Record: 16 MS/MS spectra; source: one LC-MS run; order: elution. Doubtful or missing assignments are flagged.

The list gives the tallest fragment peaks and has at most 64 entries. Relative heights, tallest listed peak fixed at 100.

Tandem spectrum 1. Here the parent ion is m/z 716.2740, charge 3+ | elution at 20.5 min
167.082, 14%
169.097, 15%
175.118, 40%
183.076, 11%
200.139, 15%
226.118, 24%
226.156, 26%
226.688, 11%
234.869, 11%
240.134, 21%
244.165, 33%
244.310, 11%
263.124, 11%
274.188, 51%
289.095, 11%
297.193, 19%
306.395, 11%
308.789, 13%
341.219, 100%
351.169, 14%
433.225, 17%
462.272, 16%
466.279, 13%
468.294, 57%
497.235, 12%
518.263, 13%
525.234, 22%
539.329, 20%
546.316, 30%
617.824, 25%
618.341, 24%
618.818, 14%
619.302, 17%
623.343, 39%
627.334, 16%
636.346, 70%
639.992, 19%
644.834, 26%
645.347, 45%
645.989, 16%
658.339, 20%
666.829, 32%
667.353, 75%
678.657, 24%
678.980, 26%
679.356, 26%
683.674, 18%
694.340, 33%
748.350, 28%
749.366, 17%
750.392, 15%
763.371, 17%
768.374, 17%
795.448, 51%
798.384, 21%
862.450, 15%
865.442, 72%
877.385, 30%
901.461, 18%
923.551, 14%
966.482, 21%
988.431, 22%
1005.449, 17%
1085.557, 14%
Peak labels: y2 at 274.188, y1 at 175.118, y7 at 877.385, y6 at 748.350, y8-17 at 988.431, y5 at 619.302, y8 at 1005.449, y4 at 518.263
Peptide: SGPQC(+57.02)SS(+79.97)PTC(+57.02)QEETEDVR (50%); SGPQC(+57.02)S(+79.97)SPTC(+57.02)QEETEDVR (20%); S(+79.97)GPQC(+57.02)SSPTC(+57.02)QEETEDVR (15%); SGPQC(+57.02)SSPT(+79.97)C(+57.02)QEETEDVR (5%)

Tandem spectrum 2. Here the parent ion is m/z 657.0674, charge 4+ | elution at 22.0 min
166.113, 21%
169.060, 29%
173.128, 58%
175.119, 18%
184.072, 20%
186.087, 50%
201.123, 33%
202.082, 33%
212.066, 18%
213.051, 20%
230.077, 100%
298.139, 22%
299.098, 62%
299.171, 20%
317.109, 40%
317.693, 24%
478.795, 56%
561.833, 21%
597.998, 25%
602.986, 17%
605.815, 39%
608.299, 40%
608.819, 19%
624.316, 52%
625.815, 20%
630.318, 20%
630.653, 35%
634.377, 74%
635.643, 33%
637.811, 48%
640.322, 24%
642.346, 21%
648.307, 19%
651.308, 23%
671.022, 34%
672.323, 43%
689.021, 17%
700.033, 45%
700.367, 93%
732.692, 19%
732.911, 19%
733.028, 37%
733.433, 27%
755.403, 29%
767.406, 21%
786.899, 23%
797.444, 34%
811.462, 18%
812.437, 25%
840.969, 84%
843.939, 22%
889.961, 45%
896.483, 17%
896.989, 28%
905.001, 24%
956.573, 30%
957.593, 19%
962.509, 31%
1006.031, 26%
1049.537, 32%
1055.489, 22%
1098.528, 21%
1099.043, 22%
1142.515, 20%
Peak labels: b2 at 230.077, y15-98(2+) at 840.969, y5 at 634.377, b3-18 at 299.098, y8(2+) at 478.795, y15(2+) at 889.961, b3 at 317.109, y19(3+) iso1 at 733.028, y14-98(2+) at 797.444, a2 at 202.082, y19-98(2+) at 1049.537, y17-98(2+) at 962.509, y8 at 956.573, y18-98(2+) at 1006.031, y5(2+) at 317.693, y16-98(2+) at 905.001, y19(2+) at 1098.528, y10-98(2+) at 561.833, b2-17 at 213.051, y19(3+) at 732.692, b2-18 at 212.066
Peptide: NDSLSSDQSESVRPS(+79.97)PPKPHRPK (90%); NDSLSSDQSES(+79.97)VRPSPPKPHRPK (5%)
Mass error: +2.3 ppm

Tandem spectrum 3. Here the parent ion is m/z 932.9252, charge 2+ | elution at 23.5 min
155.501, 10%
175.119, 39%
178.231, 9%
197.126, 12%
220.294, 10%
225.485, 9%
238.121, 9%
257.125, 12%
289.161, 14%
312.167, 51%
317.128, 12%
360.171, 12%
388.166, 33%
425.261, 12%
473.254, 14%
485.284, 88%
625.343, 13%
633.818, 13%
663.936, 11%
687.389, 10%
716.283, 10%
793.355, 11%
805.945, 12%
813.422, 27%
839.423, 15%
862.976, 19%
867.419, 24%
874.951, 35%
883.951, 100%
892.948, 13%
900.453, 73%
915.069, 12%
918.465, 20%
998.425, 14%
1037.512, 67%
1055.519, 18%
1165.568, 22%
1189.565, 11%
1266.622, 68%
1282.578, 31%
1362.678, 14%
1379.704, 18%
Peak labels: y4 at 485.284, y9-98 at 900.453, y12-98 at 1266.622, y10-98 at 1037.512, y1 at 175.119, b5 at 388.166, b14-98 at 1282.578, y8-98 at 813.422, b9 at 867.419, y11-98 at 1165.568, y13-98 at 1379.704, a9 at 839.423, y2 at 289.161, y9 at 998.425, y6-98 at 625.343, y12-98(2+) at 633.818, b4 at 257.125, a5 at 360.171, int(GAGM) at 317.128
Peptide: AGAGMITQHSSTAS(+79.97)PVNR (98%)
Mass error: +3.2 ppm

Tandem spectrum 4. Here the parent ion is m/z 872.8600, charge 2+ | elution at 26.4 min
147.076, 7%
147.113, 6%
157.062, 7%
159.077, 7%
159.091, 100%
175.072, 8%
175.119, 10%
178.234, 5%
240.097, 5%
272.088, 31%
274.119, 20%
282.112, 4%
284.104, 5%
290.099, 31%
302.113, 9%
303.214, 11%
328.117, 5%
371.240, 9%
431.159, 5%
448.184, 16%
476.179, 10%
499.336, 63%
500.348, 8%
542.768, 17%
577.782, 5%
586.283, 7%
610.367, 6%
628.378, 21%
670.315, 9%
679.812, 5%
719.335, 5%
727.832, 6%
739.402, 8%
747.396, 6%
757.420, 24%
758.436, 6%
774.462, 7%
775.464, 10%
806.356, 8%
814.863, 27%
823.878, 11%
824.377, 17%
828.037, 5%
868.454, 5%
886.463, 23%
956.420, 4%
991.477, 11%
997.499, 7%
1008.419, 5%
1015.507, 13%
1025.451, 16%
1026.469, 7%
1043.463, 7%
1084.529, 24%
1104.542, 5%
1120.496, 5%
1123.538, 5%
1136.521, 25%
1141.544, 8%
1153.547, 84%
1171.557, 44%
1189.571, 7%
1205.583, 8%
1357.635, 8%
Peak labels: Imm-W at 159.091, y4 at 499.336, y10-98 at 1171.557, b3 at 290.099, b3-18 at 272.088, y9-98 at 1084.529, y6 at 757.420, y7 at 886.463, y5 at 628.378, int(WS) at 274.119, y9-98(2+) at 542.768, a4 at 448.184, y8 at 1015.507, y2 at 303.214, b4 at 476.179, int(DW) at 302.113, b2 at 175.072, y11-98 at 1357.635, y8-18 at 997.499, b2-18 at 157.062, a2 at 147.076, y10-98(2+) at 586.283, y5-18 at 610.367, y1 at 147.113, y7-18 at 868.454
Peptide: SSDWSS(+79.97)EEEEPVRK (99%)
Mass error: +3.8 ppm

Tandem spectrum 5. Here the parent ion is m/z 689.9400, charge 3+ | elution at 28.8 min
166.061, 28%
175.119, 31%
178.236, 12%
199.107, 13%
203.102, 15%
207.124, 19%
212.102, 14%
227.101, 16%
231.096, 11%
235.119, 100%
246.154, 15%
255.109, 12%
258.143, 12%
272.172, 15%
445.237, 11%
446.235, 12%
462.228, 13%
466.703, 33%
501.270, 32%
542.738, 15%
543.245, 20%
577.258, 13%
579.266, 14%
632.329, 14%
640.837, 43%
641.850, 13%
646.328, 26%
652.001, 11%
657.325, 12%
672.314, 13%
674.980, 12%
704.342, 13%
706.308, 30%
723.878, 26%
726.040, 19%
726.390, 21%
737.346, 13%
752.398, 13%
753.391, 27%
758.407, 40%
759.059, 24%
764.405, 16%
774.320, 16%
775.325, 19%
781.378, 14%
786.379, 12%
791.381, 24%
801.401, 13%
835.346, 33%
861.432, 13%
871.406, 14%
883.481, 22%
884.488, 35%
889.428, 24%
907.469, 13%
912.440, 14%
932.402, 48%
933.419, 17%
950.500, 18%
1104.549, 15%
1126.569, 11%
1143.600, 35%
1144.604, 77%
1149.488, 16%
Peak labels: y8 at 932.402, y7 at 835.346, y8(2+) at 466.703, y1 at 175.119, y6 at 706.308, y2 at 246.154, y4 at 462.228, y5 at 577.258
Peptide: LKAS(+79.97)SC(+57.02)ES(+79.97)IPEEDSEAR (40%); LKASS(+79.97)C(+57.02)ES(+79.97)IPEEDSEAR (35%); LKAS(+79.97)S(+79.97)C(+57.02)ESIPEEDSEAR (15%)

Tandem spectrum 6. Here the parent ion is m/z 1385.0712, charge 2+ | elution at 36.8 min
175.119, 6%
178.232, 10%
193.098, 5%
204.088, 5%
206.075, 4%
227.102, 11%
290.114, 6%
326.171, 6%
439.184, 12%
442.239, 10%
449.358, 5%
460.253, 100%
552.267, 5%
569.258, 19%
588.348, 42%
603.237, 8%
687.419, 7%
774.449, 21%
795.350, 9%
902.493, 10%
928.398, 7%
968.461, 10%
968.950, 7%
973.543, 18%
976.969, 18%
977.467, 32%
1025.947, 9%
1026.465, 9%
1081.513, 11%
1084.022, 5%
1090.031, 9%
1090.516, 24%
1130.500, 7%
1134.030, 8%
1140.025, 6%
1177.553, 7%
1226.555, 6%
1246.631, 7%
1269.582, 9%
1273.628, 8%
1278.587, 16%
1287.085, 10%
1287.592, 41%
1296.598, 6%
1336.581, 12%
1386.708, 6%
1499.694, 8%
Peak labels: y4 at 460.253, y5 at 588.348, y7 at 774.449, int(PDIQD) at 569.258, y9 at 973.543, int(PEPD) at 439.184, int(PE) at 227.102, y4-18 at 442.239, y8 at 902.493, y19-98(2+) at 1025.947, b6-18 at 603.237, b9-18 at 928.398, y12 at 1246.631, y6 at 687.419, y1 at 175.119, int(PDI) at 326.171, b3-18 at 290.114, a2 at 193.098, int(PEPDI) at 552.267
Peptide: GYSSPEPDIQDS(+79.97)S(+79.97)GSEAQSVKPSTR (15%); GYSSPEPDIQDS(+79.97)SGS(+79.97)EAQSVKPSTR (15%); GYSS(+79.97)PEPDIQDS(+79.97)SGSEAQSVKPSTR (10%); GYSS(+79.97)PEPDIQDSS(+79.97)GSEAQSVKPSTR (10%)

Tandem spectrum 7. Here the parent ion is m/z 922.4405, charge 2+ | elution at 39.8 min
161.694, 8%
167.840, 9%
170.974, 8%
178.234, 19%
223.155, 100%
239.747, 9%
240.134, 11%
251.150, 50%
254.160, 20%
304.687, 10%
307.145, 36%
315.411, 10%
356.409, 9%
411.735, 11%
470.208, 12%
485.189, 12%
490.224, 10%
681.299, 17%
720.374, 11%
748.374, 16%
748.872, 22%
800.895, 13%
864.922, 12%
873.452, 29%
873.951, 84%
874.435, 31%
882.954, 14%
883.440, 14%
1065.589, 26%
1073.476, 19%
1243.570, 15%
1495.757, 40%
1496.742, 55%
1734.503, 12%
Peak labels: a2 at 223.155, b2 at 251.150, y13-98 at 1495.757, y2 at 307.145, p-98(2+) at 873.452, b10-98 at 1065.589, y13-98(2+) iso1 at 748.872, int(PR) at 254.160, y5 at 681.299, y13-98(2+) at 748.374, y3 at 470.208, b13-98(2+) at 720.374
Peptide: HIPRPPQLGS(+79.97)PNYC(+57.02)K (90%)
Mass error: +3.5 ppm

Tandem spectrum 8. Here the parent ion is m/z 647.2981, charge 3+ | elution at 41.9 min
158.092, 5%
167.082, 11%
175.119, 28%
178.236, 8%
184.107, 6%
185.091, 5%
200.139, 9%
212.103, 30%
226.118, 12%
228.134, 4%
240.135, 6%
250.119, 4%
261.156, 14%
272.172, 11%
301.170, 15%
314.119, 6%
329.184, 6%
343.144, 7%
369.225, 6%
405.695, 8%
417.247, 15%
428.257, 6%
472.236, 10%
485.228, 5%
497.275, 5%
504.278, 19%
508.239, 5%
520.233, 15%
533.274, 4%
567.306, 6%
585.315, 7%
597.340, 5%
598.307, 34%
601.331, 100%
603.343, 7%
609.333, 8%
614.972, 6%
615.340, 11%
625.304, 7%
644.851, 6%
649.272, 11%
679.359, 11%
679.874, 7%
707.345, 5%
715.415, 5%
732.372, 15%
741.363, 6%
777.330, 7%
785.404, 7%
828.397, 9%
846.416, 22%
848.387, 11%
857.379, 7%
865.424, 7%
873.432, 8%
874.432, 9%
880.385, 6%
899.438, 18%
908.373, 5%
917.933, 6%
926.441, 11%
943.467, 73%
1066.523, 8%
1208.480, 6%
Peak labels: y5 at 601.331, y8 at 943.467, int(PN) at 212.103, y1 at 175.119, y7 at 846.416, y4 at 504.278, b9-98 at 899.438, y6 at 732.372, y3 at 417.247, y5(2+) at 301.170, y8-17 at 926.441, int(PS-18) at 167.082, y8(2+) at 472.236, b8-98 at 828.397, b2 at 200.139, int(PNM) at 343.144, b3 at 329.184, int(PN-28) at 184.107, b7-98 at 741.363, b4 at 428.257, b5-98 at 497.275, y1-17 at 158.092, int(PS) at 185.091
Peptide: AKEVS(+79.97)PM(+15.99)SAPNMPSIER (98%)
Mass error: +7.4 ppm

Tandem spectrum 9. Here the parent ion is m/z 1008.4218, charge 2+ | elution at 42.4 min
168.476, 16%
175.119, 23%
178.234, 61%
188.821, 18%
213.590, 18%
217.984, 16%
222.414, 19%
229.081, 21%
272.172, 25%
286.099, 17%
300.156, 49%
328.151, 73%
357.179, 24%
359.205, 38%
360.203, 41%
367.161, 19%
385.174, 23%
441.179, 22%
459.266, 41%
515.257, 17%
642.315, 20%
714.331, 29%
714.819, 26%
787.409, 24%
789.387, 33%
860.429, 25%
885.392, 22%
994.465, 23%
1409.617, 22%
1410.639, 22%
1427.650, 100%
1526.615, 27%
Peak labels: y14-98 at 1427.650, b3 at 328.151, a3 at 300.156, y3 at 360.203, y4 at 459.266, y7 at 789.387, y14-98(2+) at 714.331, y8 at 860.429, y1 at 175.119, y16-18(2+) at 885.392, b2 at 229.081
Peptide: (+42.01)-ADVYPANDS(+79.97)TASQDVANR (60%); (+42.01)-ADVYPANDST(+79.97)ASQDVANR (30%)

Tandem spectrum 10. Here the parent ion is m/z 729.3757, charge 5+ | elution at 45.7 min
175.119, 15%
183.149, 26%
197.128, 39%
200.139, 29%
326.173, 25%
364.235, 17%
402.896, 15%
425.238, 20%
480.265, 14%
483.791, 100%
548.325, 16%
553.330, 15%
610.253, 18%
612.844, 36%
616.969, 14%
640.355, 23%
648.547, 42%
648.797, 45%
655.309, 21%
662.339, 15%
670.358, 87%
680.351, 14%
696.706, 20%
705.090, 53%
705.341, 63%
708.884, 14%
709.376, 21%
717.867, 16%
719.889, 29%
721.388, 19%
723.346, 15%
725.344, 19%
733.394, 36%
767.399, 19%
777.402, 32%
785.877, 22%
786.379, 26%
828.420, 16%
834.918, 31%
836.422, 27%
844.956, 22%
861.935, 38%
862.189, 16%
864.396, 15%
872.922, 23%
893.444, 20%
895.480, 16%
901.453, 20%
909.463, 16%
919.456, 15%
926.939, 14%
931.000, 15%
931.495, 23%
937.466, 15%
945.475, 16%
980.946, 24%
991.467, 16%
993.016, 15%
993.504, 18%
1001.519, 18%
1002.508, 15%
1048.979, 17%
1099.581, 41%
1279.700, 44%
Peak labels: y8(2+) at 483.791, y11 at 1279.700, y19(2+) at 1099.581, b4-17(2+) at 197.128, y19(3+) at 733.394, b2 at 200.139, int(PLD) at 326.173, y11(2+) at 640.355, b8-18 at 901.453, int(PLDV) at 425.238, y17(2+) at 1001.519, int(PLDVK) at 553.330, b13(2+) at 723.346, y17-17(2+) at 993.016, b8 at 919.456, y12(2+) at 708.884
Peptide: AKPLDVKS(+79.97)PEAQTPVQEEAKHPTDIRPPEQVK (55%)

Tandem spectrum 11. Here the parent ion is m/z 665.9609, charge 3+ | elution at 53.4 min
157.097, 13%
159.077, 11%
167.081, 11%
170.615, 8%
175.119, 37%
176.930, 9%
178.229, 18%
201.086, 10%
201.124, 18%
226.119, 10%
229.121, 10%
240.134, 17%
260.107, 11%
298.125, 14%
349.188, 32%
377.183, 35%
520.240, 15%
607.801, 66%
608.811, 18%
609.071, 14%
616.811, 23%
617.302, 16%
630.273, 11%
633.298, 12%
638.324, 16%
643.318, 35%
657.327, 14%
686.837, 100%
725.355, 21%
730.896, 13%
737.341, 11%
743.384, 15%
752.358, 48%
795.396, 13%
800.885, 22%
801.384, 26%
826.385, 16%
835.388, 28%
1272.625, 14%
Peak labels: y12(2+) at 686.837, y10(2+) at 607.801, y13(2+) at 752.358, y1 at 175.119, y11(2+) at 643.318, y15-98(2+) at 835.388, y14(2+) iso1 at 801.384, y14(2+) at 800.885, a2 at 201.124, p-98(3+) at 633.298, int(SA) at 159.077, b2 at 229.121
Peptide: EVS(+79.97)PMSAPNMPSIERDR (90%)
Mass error: +0.9 ppm

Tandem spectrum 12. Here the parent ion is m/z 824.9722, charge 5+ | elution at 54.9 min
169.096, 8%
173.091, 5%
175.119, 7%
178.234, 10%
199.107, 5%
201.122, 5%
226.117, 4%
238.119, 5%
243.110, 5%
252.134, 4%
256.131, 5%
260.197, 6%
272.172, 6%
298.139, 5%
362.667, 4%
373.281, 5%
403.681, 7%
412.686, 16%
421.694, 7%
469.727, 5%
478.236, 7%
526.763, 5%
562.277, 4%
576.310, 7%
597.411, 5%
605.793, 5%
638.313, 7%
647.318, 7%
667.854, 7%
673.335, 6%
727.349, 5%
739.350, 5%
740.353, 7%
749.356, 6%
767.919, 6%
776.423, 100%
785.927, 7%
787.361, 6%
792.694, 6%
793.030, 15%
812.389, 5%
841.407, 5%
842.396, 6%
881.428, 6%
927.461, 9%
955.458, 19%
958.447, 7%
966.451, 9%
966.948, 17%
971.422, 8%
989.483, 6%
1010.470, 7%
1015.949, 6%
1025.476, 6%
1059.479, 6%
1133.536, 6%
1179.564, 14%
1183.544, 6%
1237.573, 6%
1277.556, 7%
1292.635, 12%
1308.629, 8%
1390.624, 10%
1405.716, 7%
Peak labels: b9 at 955.458, y18-17(2+) at 966.948, b8-18(2+) at 412.686, a9 at 927.461, y18-18(2+) at 966.451, y1 at 175.119, b9(2+) at 478.236, b8(2+) at 421.694, b13-98(2+) at 647.318, b12(2+) at 605.793, int(PAS) at 256.131, b15-98(2+) at 739.350, int(PAS-18) at 238.119, b10(2+) at 526.763, b11(2+) at 562.277
Peptide: SRGEHSSTLPAST(+79.97)PSYTSGTSPTSLSSLEEDSDSSPSRR (15%); SRGEHSSTLPASTPSYTSGTSPTSLSSLEEDSDSS(+79.97)PSRR (10%); SRGEHSSTLPASTPSYTSGTSPTSLSSLEEDSDSSPS(+79.97)RR (10%)

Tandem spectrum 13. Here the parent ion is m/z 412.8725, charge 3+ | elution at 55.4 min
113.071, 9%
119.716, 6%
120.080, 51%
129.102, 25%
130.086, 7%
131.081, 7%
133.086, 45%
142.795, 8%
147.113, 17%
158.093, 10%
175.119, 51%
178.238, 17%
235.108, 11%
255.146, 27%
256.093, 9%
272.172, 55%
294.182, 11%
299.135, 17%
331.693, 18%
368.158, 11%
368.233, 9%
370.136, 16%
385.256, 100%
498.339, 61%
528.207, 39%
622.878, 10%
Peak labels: y3 at 385.256, y4 at 498.339, y2 at 272.172, y1 at 175.119, b6-98 at 528.207, y2-17 at 255.146, b4-98 at 299.135, y1-17 at 158.093, y3-17 at 368.233
Peptide: S(+79.97)ASADNLILPR (50%); SAS(+79.97)ADNLILPR (50%)

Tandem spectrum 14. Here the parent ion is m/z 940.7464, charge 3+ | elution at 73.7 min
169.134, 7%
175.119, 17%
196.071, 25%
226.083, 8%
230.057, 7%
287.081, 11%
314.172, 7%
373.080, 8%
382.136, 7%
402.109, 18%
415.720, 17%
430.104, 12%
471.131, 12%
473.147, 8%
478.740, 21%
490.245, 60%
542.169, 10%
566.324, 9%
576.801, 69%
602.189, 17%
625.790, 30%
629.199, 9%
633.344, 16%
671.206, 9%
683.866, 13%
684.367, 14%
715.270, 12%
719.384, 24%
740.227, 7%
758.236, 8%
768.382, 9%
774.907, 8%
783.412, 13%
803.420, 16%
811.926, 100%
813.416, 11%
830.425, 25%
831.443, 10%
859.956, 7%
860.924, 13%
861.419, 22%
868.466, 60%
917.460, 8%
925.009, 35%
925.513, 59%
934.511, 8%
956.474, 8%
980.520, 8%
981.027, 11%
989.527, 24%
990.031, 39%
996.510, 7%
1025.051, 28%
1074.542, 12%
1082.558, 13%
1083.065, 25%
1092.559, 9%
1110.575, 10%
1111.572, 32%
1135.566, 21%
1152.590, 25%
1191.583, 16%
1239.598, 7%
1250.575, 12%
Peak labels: y16-98(2+) at 811.926, y11-98(2+) at 576.801, y4 at 490.245, y17-98(2+) at 868.466, y18-98(2+) iso1 at 925.513, y19-98(2+) iso1 at 990.031, y18-98(2+) at 925.009, y11(2+) at 625.790, y20-98(2+) at 1025.051, y11-98 at 1152.590, y21-98(2+) iso1 at 1083.065, y7 at 830.425, y14-98(2+) at 719.384, y19-98(2+) at 989.527, y16(2+) iso1 at 861.419, y9-98(2+) at 478.740, y1 at 175.119, y7(2+) at 415.720, y12-98(2+) at 633.344, y13-98(2+) iso1 at 684.367, y21-98(2+) at 1082.558, y13-98(2+) at 683.866, y15-98(2+) at 783.412, y16(2+) at 860.924, y11 at 1250.575, y7-17 at 813.416, y14(2+) at 768.382, y17(2+) at 917.460, y9-98 at 956.474, int(AEL) at 314.172
Peptide: SS(+79.97)SC(+57.02)GDAELLGQATLPVGS(+79.97)PSRPMSR (35%); S(+79.97)SSC(+57.02)GDAELLGQATLPVGS(+79.97)PSRPMSR (35%); SSS(+79.97)C(+57.02)GDAELLGQATLPVGS(+79.97)PSRPMSR (30%)

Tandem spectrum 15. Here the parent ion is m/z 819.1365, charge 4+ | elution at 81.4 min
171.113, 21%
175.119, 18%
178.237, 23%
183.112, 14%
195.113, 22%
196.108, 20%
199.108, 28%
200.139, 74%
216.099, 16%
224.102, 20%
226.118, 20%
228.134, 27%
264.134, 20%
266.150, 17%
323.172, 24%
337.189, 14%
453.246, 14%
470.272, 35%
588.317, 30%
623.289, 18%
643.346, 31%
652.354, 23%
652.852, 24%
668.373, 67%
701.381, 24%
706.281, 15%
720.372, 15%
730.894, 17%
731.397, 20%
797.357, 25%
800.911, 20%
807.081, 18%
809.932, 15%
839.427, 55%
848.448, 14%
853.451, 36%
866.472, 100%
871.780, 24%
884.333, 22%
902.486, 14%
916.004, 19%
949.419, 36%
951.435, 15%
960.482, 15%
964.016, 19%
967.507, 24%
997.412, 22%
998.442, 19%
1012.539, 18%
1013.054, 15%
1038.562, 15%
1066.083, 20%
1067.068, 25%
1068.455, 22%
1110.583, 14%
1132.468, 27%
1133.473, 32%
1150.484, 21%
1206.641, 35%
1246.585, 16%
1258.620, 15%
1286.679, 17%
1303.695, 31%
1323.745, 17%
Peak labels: y8 at 866.472, y6 at 668.373, b10 at 949.419, y12 at 1206.641, y4 at 470.272, b13-18 iso1 at 1133.473, y13-18(2+) at 643.346, y13 at 1303.695, b13-18 at 1132.468, y9 at 967.507, y13(2+) iso1 at 652.852, y13(2+) at 652.354, b13 at 1150.484, int(PGA) at 226.118, b3-18 at 224.102, y1 at 175.119, int(PPA) at 266.150, y13-17 at 1286.679, y10 at 1038.562, b7 at 706.281, int(PPAA) at 337.189, y4-17 at 453.246, y8-18 at 848.448
Peptide: SPGAFDMSGVGGSLAESVGS(+79.97)PPPAATPTPTPPTR (40%); SPGAFDMSGVGGSLAES(+79.97)VGSPPPAATPTPTPPTR (25%); S(+79.97)PGAFDMSGVGGSLAESVGSPPPAATPTPTPPTR (15%)

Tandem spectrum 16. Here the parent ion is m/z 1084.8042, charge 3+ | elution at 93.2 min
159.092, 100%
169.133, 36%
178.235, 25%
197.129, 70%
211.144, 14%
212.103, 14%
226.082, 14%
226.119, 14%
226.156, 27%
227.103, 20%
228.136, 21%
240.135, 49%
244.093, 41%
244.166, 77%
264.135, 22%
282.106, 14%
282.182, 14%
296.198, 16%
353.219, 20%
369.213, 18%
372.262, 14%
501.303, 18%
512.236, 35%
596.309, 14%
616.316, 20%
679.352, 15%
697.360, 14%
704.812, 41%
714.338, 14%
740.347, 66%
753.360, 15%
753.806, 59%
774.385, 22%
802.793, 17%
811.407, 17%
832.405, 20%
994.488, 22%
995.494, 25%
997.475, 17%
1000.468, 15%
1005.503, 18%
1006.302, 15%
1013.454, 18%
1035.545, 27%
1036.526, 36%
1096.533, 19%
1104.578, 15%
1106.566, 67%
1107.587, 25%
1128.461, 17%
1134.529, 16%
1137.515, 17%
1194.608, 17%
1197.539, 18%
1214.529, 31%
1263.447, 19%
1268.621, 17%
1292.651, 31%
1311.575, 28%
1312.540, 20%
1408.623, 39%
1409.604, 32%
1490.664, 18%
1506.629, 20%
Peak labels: Imm-W at 159.092, y2 at 244.166, b2 at 197.129, b11 at 1106.566, y13-98(2+) at 753.806, a2 at 169.133, int(PEGLD) at 512.236, b12 at 1292.651, y2-18 at 226.156, b10 at 1035.545, y7 at 832.405, y4 at 501.303, y13(2+) at 802.793, b3 at 296.198, y3 at 372.262
Peptide: VPVPEGLDLDAWINEPPS(+79.97)DS(+79.97)ESEDEKPK (80%); VPVPEGLDLDAWINEPPS(+79.97)DSES(+79.97)EDEKPK (5%)

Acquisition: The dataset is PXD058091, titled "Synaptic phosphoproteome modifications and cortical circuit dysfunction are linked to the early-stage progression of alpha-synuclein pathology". Organism(s): Mus musculus. Conditions of this sample: strain: C57; material: sensorimotor cortex homogenate; treatment: monomeric alpha-synuclein (control); time: 3 months post-injection; extract: phosphopeptide enrichment (PolyMAC). Proteins were digested with trypsin. Instrument used: Orbitrap Fusion Lumos. Fragmentation used: HCD.